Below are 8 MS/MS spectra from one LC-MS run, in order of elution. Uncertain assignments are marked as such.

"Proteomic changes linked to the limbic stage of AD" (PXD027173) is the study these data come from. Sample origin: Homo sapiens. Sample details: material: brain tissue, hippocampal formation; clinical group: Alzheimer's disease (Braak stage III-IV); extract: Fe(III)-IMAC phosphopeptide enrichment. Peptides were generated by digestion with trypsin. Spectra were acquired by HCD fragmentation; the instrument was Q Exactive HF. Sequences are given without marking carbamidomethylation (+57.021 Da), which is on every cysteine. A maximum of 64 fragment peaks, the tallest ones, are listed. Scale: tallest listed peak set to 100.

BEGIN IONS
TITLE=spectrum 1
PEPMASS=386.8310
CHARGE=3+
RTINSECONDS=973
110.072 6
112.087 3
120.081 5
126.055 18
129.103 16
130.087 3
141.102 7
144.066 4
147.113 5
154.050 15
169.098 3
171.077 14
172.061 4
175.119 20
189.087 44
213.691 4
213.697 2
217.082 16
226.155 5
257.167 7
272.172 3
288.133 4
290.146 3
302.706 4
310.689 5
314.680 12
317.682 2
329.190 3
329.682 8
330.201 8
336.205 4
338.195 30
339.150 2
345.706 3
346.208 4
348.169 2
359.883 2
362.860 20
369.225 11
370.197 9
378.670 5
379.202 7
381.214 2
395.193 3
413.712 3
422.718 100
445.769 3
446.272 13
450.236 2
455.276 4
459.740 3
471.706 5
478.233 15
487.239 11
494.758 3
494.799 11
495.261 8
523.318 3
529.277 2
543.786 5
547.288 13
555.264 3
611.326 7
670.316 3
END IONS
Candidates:
- SESEDS[Phospho]IRR (confidence 99%)
Identified fragments: 175.119 -> y1, 471.706 -> y7²⁺, 217.082 -> b2, 257.167 -> y4-H3PO4²⁺, 314.680 -> y5-H3PO4²⁺, 379.202 -> y6-H3PO4²⁺, 422.718 -> y7-H3PO4²⁺, 487.239 -> y8-H3PO4²⁺, 189.087 -> a2, 112.087 -> R-NH3 immonium

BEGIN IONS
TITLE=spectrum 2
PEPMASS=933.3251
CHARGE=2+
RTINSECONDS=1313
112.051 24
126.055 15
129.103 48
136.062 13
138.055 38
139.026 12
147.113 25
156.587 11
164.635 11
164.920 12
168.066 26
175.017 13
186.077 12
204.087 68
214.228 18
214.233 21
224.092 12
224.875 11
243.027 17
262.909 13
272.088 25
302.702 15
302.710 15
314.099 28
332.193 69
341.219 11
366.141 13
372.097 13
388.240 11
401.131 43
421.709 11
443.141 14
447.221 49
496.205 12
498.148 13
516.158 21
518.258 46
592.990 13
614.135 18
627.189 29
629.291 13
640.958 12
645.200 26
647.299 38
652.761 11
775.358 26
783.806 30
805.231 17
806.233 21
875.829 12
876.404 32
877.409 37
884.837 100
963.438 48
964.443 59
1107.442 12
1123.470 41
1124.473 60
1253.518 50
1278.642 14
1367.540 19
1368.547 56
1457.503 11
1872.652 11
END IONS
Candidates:
- SDS[Phospho]EDECSTQEADGQK (confidence 60%)
- S[Phospho]DSEDECSTQEADGQK (confidence 40%)
Identified fragments (best match): 147.113 -> y1, 332.193 -> y3, 447.221 -> y4, 518.258 -> y5, 647.299 -> y6, 775.358 -> y7, 876.404 -> y8, 963.438 -> y9, 1123.470 -> y10, 1367.540 -> y12, 614.135 -> b5, 129.103 -> y1-H2O, 629.291 -> y6-H2O, 272.088 -> b3-H3PO4, 401.131 -> b4-H3PO4, 516.158 -> b5-H3PO4, 645.200 -> b6-H3PO4, 805.231 -> b7-H3PO4

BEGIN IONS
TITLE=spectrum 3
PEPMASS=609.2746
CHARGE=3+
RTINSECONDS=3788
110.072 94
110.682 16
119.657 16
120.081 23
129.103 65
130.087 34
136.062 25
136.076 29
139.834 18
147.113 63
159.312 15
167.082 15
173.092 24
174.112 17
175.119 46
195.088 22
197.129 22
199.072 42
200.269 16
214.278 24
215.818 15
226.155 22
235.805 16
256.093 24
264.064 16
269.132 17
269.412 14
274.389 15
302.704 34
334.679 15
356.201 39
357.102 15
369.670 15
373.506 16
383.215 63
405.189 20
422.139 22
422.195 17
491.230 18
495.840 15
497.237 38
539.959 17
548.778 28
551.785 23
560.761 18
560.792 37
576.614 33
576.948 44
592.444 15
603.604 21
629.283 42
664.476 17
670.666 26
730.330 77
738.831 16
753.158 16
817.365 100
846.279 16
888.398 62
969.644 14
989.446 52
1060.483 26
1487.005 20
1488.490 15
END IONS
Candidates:
- HGS[Phospho]KYLATASTMDHAR (confidence 90%)
- HGSKY[Phospho]LATASTMDHAR (confidence 5%)
Identified fragments (best match): 175.119 -> y1, 383.215 -> y3, 629.283 -> y5, 730.330 -> y6, 817.365 -> y7, 888.398 -> y8, 989.446 -> y9, 1060.483 -> y10, 195.088 -> b2, 334.679 -> b6-H3PO4²⁺, 576.614 -> precursor-H3PO4³⁺, 603.604 -> precursor-NH3³⁺, 110.072 -> H immonium, 136.076 -> Y immonium, 576.948 -> precursor-H3PO4³⁺ M+1

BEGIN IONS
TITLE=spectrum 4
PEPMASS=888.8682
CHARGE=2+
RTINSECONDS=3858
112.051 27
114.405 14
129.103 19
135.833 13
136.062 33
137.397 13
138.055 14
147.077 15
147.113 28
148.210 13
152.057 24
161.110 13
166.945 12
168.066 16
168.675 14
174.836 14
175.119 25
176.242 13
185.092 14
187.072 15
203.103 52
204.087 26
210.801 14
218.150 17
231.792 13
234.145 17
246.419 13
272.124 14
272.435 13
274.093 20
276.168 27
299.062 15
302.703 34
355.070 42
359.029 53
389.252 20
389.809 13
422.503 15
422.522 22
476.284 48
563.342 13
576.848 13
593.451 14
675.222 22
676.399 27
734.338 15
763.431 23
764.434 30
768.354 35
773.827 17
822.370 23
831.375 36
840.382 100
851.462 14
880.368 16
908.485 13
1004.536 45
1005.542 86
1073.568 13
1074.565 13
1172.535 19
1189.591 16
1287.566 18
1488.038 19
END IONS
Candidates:
- GSSGDSDS[Phospho]PGSSSLSLTR (confidence 85%)
Identified fragments: 175.119 -> y1, 276.168 -> y2, 389.252 -> y3, 476.284 -> y4, 676.399 -> y6, 763.431 -> y7, 1004.536 -> y10, 1073.568 -> y11-H3PO4, 675.222 -> b8-H3PO4, 1074.565 -> y11-H3PO4 M+1

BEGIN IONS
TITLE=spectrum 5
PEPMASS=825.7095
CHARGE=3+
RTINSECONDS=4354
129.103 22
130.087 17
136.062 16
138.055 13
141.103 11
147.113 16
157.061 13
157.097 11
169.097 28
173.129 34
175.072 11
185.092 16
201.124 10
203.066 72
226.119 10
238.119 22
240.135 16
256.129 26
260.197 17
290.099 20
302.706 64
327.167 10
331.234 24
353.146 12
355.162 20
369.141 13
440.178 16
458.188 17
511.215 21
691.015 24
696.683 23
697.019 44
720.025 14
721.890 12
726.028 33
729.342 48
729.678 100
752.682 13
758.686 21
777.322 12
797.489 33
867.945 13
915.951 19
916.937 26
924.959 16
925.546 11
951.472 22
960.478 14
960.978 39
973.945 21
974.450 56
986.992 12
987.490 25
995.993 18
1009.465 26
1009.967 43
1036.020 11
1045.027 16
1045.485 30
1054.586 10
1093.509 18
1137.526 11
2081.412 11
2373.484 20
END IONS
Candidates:
- SDSPAADSDASS[Phospho]LHEQPQQIAIK (confidence 55%)
- SDSPAADSDAS[Phospho]SLHEQPQQIAIK (confidence 25%)
- SDSPAADS[Phospho]DASSLHEQPQQIAIK (confidence 20%)
Identified fragments (best match): 147.113 -> y1, 260.197 -> y2, 331.234 -> y3, 797.489 -> y7, 925.546 -> y8, 1054.586 -> y9, 973.945 -> y17²⁺, 1009.465 -> y18²⁺, 1093.509 -> y20²⁺, 729.342 -> y20³⁺, 203.066 -> b2, 290.099 -> b3, 458.188 -> b5, 129.103 -> y1-H2O, 130.087 -> y1-NH3, 924.959 -> y17-H3PO4²⁺, 960.478 -> y18-H3PO4²⁺, 995.993 -> y19-H3PO4²⁺, 369.141 -> b4-H2O, 440.178 -> b5-H2O, 511.215 -> b6-H2O, 175.072 -> a2, 238.119 -> int. SPA-H2O, 240.135 -> int. PAA, 256.129 -> int. SPA, 327.167 -> int. SPAA, 355.162 -> int. EQP, 729.678 -> y20³⁺ M+1, 1009.967 -> y18²⁺ M+1

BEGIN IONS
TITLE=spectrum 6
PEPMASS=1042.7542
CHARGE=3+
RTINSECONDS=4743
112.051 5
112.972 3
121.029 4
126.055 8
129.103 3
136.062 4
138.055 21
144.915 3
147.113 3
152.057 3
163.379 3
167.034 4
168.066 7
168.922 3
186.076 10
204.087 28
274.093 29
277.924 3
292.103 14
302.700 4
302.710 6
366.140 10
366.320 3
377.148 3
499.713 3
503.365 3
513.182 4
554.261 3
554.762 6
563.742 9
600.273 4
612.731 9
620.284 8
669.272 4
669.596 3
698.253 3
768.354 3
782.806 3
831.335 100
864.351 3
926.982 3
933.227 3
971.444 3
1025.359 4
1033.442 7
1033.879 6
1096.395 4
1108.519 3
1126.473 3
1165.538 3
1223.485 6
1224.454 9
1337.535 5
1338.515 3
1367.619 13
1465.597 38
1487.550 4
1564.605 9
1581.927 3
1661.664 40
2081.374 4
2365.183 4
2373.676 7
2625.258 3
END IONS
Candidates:
- TSRGS[Phospho]EPDDAQLQPPEDDDMNEDTVER (confidence 40%)
- TS[Phospho]RGSEPDDAQLQPPEDDDMNEDTVER (confidence 30%)
- T[Phospho]SRGSEPDDAQLQPPEDDDMNEDTVER (confidence 15%)
Identified fragments (best match): 1223.485 -> y10, 1338.515 -> y11, 1564.605 -> y13, 782.806 -> y13²⁺, 1661.664 -> y14, 831.335 -> y14²⁺, 698.253 -> b6, 1025.359 -> b9, 513.182 -> b9²⁺, 1096.395 -> b10, 1224.454 -> b11, 612.731 -> b11²⁺, 1337.535 -> b12, 669.272 -> b12²⁺, 1465.597 -> b13, 600.273 -> b6-H3PO4, 499.713 -> b10-H3PO4²⁺, 1126.473 -> b11-H3PO4, 563.742 -> b11-H3PO4²⁺, 620.284 -> b12-H3PO4²⁺, 1367.619 -> b13-H3PO4

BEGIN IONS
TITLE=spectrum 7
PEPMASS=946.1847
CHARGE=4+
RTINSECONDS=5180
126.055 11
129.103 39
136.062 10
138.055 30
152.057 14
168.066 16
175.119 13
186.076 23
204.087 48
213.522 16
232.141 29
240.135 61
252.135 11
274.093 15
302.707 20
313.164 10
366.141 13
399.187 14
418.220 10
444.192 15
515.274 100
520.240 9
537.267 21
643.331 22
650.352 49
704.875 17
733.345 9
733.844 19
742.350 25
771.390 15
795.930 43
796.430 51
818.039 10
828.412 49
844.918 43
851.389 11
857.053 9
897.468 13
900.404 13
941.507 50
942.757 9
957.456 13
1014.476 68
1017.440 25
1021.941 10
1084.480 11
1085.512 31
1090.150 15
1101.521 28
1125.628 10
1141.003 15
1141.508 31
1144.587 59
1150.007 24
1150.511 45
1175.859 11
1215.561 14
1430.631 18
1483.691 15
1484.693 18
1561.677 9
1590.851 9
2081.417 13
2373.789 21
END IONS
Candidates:
- EKPTDTEGLEGS[Phospho]PEKHEPSAVPATEAGEGQQPWGR (confidence 45%)
- EKPTDT[Phospho]EGLEGSPEKHEPSAVPATEAGEGQQPWGR (confidence 20%)
- EKPT[Phospho]DTEGLEGSPEKHEPSAVPATEAGEGQQPWGR (confidence 15%)
- EKPTDTEGLEGSPEKHEPS[Phospho]AVPATEAGEGQQPWGR (confidence 5%)
Identified fragments (best match): 175.119 -> y1, 232.141 -> y2, 418.220 -> y3, 515.274 -> y4, 643.331 -> y5, 771.390 -> y6, 828.412 -> y7, 957.456 -> y8, 1014.476 -> y9, 1085.512 -> y10, 1483.691 -> y14, 742.350 -> y14²⁺, 1150.007 -> b21²⁺, 733.345 -> y14-H2O²⁺, 733.844 -> y14-NH3²⁺, 240.135 -> b2-H2O, 1141.003 -> b21-H2O²⁺, 1141.508 -> b21-NH3²⁺, 1561.677 -> b30-NH3²⁺, 399.187 -> int. PATE, 1150.511 -> b21²⁺ M+1, 1484.693 -> y14 M+1

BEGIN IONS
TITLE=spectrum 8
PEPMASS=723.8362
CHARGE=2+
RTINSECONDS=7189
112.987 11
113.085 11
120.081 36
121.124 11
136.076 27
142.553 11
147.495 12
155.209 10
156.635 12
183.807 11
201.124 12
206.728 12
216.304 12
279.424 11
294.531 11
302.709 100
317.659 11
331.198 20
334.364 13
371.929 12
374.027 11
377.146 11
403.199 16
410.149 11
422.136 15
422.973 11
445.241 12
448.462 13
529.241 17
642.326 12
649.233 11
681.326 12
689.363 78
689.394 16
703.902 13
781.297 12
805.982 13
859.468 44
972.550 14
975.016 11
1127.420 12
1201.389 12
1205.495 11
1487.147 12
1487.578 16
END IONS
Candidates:
- GSS[Phospho]YLGIPFNPSK (confidence 60%)
- GS[Phospho]SYLGIPFNPSK (confidence 25%)
Identified fragments (best match): 331.198 -> y3, 445.241 -> y4, 689.363 -> y6, 859.468 -> y8, 972.550 -> y9, 377.146 -> b4-H3PO4, 120.081 -> F immonium, 136.076 -> Y immonium